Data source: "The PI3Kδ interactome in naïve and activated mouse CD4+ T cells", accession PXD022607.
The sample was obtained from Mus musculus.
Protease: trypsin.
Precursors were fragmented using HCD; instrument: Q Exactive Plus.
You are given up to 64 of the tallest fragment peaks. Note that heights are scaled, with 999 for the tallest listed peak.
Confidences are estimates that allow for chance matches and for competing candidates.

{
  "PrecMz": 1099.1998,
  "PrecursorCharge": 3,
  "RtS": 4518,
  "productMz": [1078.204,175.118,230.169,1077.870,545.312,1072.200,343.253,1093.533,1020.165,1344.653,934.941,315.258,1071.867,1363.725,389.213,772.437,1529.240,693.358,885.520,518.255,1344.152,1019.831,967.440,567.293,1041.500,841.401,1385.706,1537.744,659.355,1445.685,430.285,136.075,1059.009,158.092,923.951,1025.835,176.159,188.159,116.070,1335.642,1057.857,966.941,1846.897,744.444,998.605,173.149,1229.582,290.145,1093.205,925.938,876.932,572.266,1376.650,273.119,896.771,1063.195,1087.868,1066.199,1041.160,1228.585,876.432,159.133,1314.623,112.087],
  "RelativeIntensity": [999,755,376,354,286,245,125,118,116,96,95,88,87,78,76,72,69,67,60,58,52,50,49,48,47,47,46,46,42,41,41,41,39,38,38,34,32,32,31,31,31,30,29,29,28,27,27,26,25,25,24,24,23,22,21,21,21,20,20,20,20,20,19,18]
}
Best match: [TMT6plex]-LSDGGLLLSYDGSSYTTYM[Oxidation]K[TMT6plex]EEVDR with a sodium ion in place of a proton (+21.982 Da) (unlocalised)
ID confidence: 90%
Protein match: Acetyl-CoA carboxylase 1 (Acaca, Q5SWU9) | Protein positions: 708-732 | Species: Mus musculus | Observed mass: 3294.578 Da
Fragment annotation:
- y(1), 175.118
- y(2), 290.145
- y(3), 389.213
- y(4), 518.255
- b(1), 343.253
- b(2), 430.285
- b(3), 545.312
- b(5), 659.355
- b(6), 772.437
- b(7), 885.520
- b(8), 998.605
- b(11), 1385.706
- y(1)-NH3, 158.092
- y(2)-NH3, 273.119
- y(7)-H2O++, 567.293
- y(14)-CH4SO, 1846.897
- b(22)-NH3++, 1445.685
- a(1), 315.258
- a(6), 744.444
- parent-CH4SO+++, 1077.870
- parent-H2O+++, 1093.205
- parent-NH3+++, 1093.533
- imm(R-NH3), 112.087
- imm(Y), 136.075
- tag ion, 230.169
- parent-CH4SO+++ 13C, 1078.204